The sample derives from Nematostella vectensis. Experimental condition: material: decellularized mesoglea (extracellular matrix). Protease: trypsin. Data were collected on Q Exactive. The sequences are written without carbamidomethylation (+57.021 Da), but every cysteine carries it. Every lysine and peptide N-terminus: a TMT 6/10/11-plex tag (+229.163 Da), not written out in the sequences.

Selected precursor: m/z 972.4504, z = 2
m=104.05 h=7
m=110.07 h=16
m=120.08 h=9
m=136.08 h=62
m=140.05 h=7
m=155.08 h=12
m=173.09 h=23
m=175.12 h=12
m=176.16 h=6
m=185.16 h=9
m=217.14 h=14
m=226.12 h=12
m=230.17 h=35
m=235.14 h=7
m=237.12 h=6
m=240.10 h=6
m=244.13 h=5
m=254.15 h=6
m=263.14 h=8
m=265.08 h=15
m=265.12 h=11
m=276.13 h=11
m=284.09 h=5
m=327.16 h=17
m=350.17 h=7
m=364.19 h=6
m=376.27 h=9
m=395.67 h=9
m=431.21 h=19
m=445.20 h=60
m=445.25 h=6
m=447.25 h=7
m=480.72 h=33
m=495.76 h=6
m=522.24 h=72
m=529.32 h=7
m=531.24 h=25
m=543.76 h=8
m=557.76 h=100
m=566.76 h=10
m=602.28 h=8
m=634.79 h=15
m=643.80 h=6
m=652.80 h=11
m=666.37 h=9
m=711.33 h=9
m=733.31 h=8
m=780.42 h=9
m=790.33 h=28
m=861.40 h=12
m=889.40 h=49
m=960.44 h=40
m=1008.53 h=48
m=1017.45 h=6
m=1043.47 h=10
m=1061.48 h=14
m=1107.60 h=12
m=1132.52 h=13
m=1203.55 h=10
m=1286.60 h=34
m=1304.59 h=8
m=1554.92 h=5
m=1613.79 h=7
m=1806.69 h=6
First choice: DNNCGVATAATYVLMD
How sure: 90%
Modifications: only the fixed ones
Elemental formula: C78[13C]4H131N20[15N]O29S2
Theoretical neutral mass: 1942.8968 Da
Mass error: -5.4 ppm
Bonds covered: 9 of 15
Source protein: Counting factor associated protein D (NEMVEDRAFT_v1g185623, A7S4P4)
Taxon: Nematostella vectensis
Measured neutral mass: 1942.886 Da
Order taken from the database: D1-C4, Y12-L14, M15-D16
Ion assignments:
  104.05 M immonium
  136.08 Y immonium
  226.12 internal ATA-H2O
  230.17 whole tag
  244.13 internal ATA
  265.08 y2
  364.19 internal TYV
  733.31 b4
  790.33 b5
  861.40 a6
  889.40 b6
  960.44 b7
  1043.47 b8-H2O
  1061.48 b8
  1132.52 b9
  1203.55 b10
  1286.60 b11-H2O
  1304.59 b11